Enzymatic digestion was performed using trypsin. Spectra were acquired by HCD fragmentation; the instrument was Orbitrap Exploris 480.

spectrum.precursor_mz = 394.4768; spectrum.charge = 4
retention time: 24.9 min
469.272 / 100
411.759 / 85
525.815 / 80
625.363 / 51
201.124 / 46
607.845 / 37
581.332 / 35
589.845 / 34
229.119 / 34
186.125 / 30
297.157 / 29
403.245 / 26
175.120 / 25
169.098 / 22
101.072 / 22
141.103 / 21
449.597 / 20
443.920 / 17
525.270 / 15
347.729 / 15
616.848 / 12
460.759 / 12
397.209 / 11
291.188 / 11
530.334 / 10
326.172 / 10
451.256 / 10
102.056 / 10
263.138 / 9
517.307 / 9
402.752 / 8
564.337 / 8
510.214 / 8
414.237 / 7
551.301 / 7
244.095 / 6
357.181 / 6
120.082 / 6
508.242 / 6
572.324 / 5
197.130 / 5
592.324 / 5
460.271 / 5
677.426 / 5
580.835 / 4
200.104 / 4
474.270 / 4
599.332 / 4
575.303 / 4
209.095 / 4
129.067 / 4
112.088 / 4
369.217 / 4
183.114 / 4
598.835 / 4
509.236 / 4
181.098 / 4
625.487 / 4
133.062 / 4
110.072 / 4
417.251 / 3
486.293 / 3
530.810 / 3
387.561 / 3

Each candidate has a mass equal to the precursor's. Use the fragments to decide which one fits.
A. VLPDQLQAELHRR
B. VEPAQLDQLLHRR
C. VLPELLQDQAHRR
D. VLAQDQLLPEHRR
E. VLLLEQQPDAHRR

Option B, VEPAQLDQLLHRR.

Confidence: 99%
Peak annotations:
m/z 175.12: y1
m/z 291.19: y4 2+
m/z 347.73: y5 2+
m/z 411.76: y6 2+
m/z 469.27: y7 2+
m/z 525.82: y8 2+
m/z 589.85: y9 2+
m/z 625.36: y10 2+
m/z 449.60: y11 3+
m/z 229.12: b2
m/z 326.17: b3
m/z 397.21: b4
m/z 525.27: b5
m/z 451.26: y3-NH3
m/z 564.34: y4-NH3
m/z 677.43: y5-NH3
m/z 403.25: y6-NH3 2+
m/z 460.27: y7-H2O 2+
m/z 460.76: y7-NH3 2+
m/z 517.31: y8-NH3 2+
m/z 580.84: y9-H2O 2+
m/z 581.33: y9-NH3 2+
m/z 616.85: y10-NH3 2+
m/z 508.24: b5-NH3
m/z 201.12: a2
m/z 369.22: a4
m/z 141.10: int. PA-CO
m/z 169.10: int. PA
m/z 200.10: int. AQ
m/z 244.10: int. DQ
m/z 297.16: int. PAQ
m/z 357.18: int. QLD
m/z 101.07: Q immonium
m/z 102.06: E immonium
m/z 110.07: H immonium
m/z 112.09: R-NH3 immonium